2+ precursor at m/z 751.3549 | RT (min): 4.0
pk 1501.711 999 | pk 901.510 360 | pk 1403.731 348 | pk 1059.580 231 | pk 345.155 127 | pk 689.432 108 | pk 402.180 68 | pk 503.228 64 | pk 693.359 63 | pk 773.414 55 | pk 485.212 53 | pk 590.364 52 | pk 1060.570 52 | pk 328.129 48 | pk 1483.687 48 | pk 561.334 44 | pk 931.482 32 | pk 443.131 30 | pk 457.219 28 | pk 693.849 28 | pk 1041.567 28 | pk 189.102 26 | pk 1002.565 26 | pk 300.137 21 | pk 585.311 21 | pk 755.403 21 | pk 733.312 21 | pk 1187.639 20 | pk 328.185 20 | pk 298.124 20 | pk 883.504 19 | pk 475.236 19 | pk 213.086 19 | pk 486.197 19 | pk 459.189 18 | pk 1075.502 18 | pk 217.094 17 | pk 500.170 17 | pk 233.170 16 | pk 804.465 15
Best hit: S[Phospho]FQGTPDVSSLRK
Assignment confidence: firm, 99%
Could also be: none in contention
Modified residues: phosphorylation on S1
Precursor mass error: -1.4 ppm
Matched intensity: 67%
Backbone bonds with an ion: 7 of 12
Order not shown by the fragments: S1-F2, S9-K13
Identified fragments:
y5: 590.364
y6: 689.432
y7: 804.465
y8: 901.510
y9: 1002.565
y10: 1059.580
y11: 1187.639
b3: 443.131
y8-H2O: 883.504
y10-H2O: 1041.567
y11-H2O++: 585.311
b2-H3PO4: 217.094
b3-H3PO4: 345.155
b4-H3PO4: 402.180
b5-H3PO4: 503.228
parent: 1501.711

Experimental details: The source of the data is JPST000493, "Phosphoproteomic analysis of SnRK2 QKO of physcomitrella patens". Recorded for this sample: organism: Physcomitrella patens. The protein sample was treated with trypsin for digestion. Measurements were performed with TripleTOF 5600 as the instrument.